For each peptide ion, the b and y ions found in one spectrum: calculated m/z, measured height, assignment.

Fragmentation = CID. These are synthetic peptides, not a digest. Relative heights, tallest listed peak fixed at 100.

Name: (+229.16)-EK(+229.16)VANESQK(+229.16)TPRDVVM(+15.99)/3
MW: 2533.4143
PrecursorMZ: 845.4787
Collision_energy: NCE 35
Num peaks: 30
359.213 6 b1
408.273 6 b3 2+
443.792 12 b4 2+
565.335 29 b6 2+
595.842 6 y8 2+
608.851 24 b7 2+
659.871 12 y9 2+
672.880 24 b8 2+
703.387 76 y10 2+
716.471 24 b2
732.371 47 y6
767.908 12 y11 2+
815.539 47 b3
833.419 35 y7
851.509 41 b9 2+
860.448 12 y13 2+
886.576 12 b4
902.033 71 b10 2+
909.983 12 y14 2+
950.559 6 b11 2+
1000.619 18 b5
1028.609 6 b12 2+
1086.123 24 b13 2+
1088.612 29 y15 2+
1129.662 65 b6
1135.657 18 b14 2+
1185.191 29 b15 2+
1190.677 100 y8
1216.694 6 b7
1344.752 12 b8

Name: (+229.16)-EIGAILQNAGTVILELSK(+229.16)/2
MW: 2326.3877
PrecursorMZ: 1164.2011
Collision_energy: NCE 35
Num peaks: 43
359.213 21 b1
376.276 35 y1
463.308 25 y2
472.297 25 b2
529.318 35 b3
576.392 35 y3
594.874 5 y9 2+
600.355 96 b4
630.392 4 y10 2+
687.414 10 y11 2+
705.434 28 y4
713.440 100 b5
751.443 6 y12 2+
807.985 5 y13 2+
818.518 54 y5
826.524 59 b6
864.527 10 y14 2+
900.046 4 y15 2+
928.556 5 y16 2+
931.603 59 y6
954.582 52 b7
985.098 11 y17 2+
1030.671 37 y7
1068.625 44 b8
1131.719 25 y8
1139.662 43 b9
1188.740 60 y9
1196.684 12 b10
1259.777 42 y10
1297.731 19 b11
1373.820 63 y11
1396.800 25 b12
1501.879 47 y12
1509.884 28 b13
1614.963 83 y13
1622.968 14 b14
1728.047 22 y14
1752.010 17 b15
1799.084 10 y15
1856.105 30 y16
1865.094 7 b16
1952.127 11 b17
1969.189 12 y17

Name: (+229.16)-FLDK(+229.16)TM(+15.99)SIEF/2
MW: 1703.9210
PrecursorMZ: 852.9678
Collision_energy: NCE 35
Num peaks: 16
377.239 9 b1
490.323 12 b2
532.331 11 b5 2+
605.849 100 b6 2+
608.310 3 y8 2+
649.365 24 b7 2+
664.852 7 y9 2+
705.907 48 b8 2+
743.328 2 y6
770.428 93 b9 2+
962.608 5 b4
1063.655 3 b5
1100.586 36 y7
1210.691 1 b6
1215.613 6 y8
1328.697 6 y9

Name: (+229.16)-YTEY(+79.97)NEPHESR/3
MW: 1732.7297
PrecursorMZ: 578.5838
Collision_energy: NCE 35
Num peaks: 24
175.119 10 y1
262.151 21 y2
264.630 13 y4 2+
313.156 55 y5 2+
377.678 7 y6 2+
391.194 17 y3
393.234 6 b1
434.699 6 y7 2+
494.281 12 b2
528.253 29 y4
556.214 100 y8 2+
620.735 2 y9 2+
623.324 20 b3
625.305 47 y5
671.259 7 y10 2+
672.279 15 b8 2+
736.800 12 b9 2+
754.348 5 y6
780.316 20 b10 2+
866.353 12 b4
868.391 4 y7
980.396 11 b5
1109.439 25 b6
1111.420 3 y8

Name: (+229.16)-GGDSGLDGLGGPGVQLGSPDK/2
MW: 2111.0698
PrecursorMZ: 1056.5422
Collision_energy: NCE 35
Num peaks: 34
359.193 7 y3
446.225 2 y4
459.240 25 b3
503.246 8 y5
546.272 3 b4
603.294 5 b5
616.330 8 y6
698.857 3 y15 2+
716.378 7 b6
744.389 8 y7
827.426 3 y18 2+
831.405 100 b7
843.457 5 y8
884.939 2 y19 2+
888.426 7 b8
900.479 5 y9
913.450 3 y20 2+
997.531 20 y10
1001.510 29 b9
1058.532 2 b10
1111.574 17 y12
1115.553 19 b11
1212.606 3 b12
1224.658 3 y13
1269.627 3 b13
1281.680 71 y14
1368.696 17 b14
1396.707 7 y15
1496.754 12 b15
1609.838 7 b16
1653.844 15 y18
1666.860 3 b17
1753.892 12 b18
1965.972 3 b20

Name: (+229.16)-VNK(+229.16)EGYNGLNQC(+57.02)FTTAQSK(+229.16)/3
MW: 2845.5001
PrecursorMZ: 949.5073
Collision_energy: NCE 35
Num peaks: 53
329.239 3 b1
376.276 21 y1
382.229 1 y5 2+
400.773 2 b3 2+
432.753 1 y6 2+
443.282 2 b2
463.308 34 y2
465.295 10 b4 2+
493.805 3 b5 2+
575.337 9 b6 2+
586.303 3 y8 2+
591.366 41 y3
632.359 90 b7 2+
650.332 2 y9 2+
660.869 17 b8 2+
662.403 48 y4
707.353 3 y10 2+
717.411 30 b9 2+
763.451 53 y5
774.433 30 b10 2+
792.406 7 y12 2+
800.539 9 b3
838.462 70 b11 2+
849.428 10 y13 2+
864.499 65 y6
918.477 100 b12 2+
929.582 48 b4
930.959 70 y14 2+
959.470 2 y15 2+
986.604 7 b5
992.012 29 b13 2+
1011.567 41 y7
1023.991 2 y16 2+
1042.535 47 b14 2+
1093.059 30 b15 2+
1128.578 19 b16 2+
1149.667 12 b6
1171.598 36 y8
1192.607 20 b17 2+
1202.620 3 y17 2+
1236.123 13 b18 2+
1259.642 16 y18 2+
1263.710 12 b7
1299.656 23 y9
1320.731 8 b8
1413.699 20 y10
1433.815 19 b9
1526.783 3 y11
1547.858 8 b10
1583.805 27 y12
1675.917 6 b11
1697.848 2 y13
1917.933 6 y15

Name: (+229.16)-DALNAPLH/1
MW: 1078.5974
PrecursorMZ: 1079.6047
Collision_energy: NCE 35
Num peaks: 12
345.197 3 b1
366.214 3 y3
416.234 6 b2
437.251 2 y4
529.318 9 b3
551.294 4 y5
643.361 52 b4
664.378 3 y6
714.398 100 b5
735.415 28 y7
811.451 11 b6
924.535 70 b7

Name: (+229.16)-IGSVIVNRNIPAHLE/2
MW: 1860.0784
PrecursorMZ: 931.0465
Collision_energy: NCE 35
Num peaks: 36
343.254 5 b1
398.203 4 y3
400.276 7 b2
469.241 3 y4
487.308 5 b3
532.286 1 y9 2+
534.840 2 b8 2+
566.293 12 y5
586.376 9 b4
591.861 3 b9 2+
638.362 2 y11 2+
648.404 5 b10 2+
679.377 3 y6
687.896 8 y12 2+
696.930 6 b11 2+
699.460 11 b5
731.412 5 y13 2+
732.448 5 b12 2+
759.923 4 y14 2+
793.420 17 y7
798.529 13 b6
800.978 47 b13 2+
857.520 100 b14 2+
912.572 45 b7
949.521 3 y8
1063.564 8 y9
1068.673 4 b8
1162.633 7 y10
1182.716 6 b9
1275.717 7 y11
1295.800 23 b10
1374.785 3 y12
1392.852 1 b11
1461.817 2 y13
1463.890 5 b12
1518.839 9 y14

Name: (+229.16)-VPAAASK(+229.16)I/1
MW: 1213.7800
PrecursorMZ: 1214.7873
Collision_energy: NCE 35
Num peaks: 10
489.360 2 y2
497.328 2 b3
568.366 3 b4
576.392 5 y3
639.403 4 b5
647.429 4 y4
718.466 5 y5
726.435 3 b6
886.556 100 y7
1083.693 22 b7

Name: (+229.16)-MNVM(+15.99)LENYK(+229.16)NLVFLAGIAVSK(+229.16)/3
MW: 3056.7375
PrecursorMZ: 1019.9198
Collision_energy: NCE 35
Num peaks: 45
361.211 1 b1
376.276 14 y1
463.308 8 y2
475.254 3 b2
562.376 9 y3
574.322 2 b3
617.392 1 y10 2+
633.413 14 y4
673.934 3 y11 2+
721.357 3 b4
730.956 8 y12 2+
746.497 7 y5
799.428 4 b9 2+
803.519 19 y6
834.442 3 b5
856.449 9 b10 2+
874.556 18 y7
909.584 6 y13 2+
912.991 16 b11 2+
962.525 28 b12 2+
963.484 18 b6
987.640 100 y8
991.116 20 y14 2+
1036.060 8 b13 2+
1048.138 6 y15 2+
1077.527 2 b7
1092.602 20 b14 2+
1112.659 4 y16 2+
1128.120 20 b15 2+
1134.708 16 y9
1156.631 17 b16 2+
1169.201 6 y17 2+
1213.173 7 b17 2+
1233.777 8 y10
1240.590 4 b8
1242.719 4 y18 2+
1248.692 12 b18 2+
1292.253 2 y19 2+
1298.226 6 b19 2+
1341.742 9 b20 2+
1346.861 2 y11
1349.274 4 y20 2+
1460.904 1 y12
1597.848 1 b9
1711.891 2 b10